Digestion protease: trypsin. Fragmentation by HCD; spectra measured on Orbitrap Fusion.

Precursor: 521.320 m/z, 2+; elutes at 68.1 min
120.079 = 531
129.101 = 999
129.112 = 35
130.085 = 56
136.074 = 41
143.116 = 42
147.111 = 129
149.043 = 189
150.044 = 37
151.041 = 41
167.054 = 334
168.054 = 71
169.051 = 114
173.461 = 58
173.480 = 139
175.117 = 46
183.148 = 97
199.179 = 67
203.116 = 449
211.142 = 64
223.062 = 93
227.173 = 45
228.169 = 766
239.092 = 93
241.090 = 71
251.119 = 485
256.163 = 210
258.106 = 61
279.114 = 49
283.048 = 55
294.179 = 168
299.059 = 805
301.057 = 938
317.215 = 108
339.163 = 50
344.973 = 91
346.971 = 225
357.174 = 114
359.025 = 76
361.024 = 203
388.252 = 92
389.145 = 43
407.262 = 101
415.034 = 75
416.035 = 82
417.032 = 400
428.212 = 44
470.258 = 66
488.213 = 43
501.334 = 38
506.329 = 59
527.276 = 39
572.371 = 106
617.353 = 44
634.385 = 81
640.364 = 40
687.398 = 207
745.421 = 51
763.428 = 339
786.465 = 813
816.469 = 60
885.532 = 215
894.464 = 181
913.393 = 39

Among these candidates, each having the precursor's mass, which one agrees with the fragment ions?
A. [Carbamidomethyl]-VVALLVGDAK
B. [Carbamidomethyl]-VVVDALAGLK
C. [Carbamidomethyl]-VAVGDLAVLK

B
Ion types: b and y; matched: 4 for A, 10 for B and 2 for C.

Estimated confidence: 85%
Fragment matches:
129.101: a1
130.085: y1-NH3
147.111: y1
228.169: a2
256.163: b2
317.215: y3
388.252: y4
470.258: b4
501.334: y5
572.371: y6
687.398: y7
786.465: y8
885.532: y9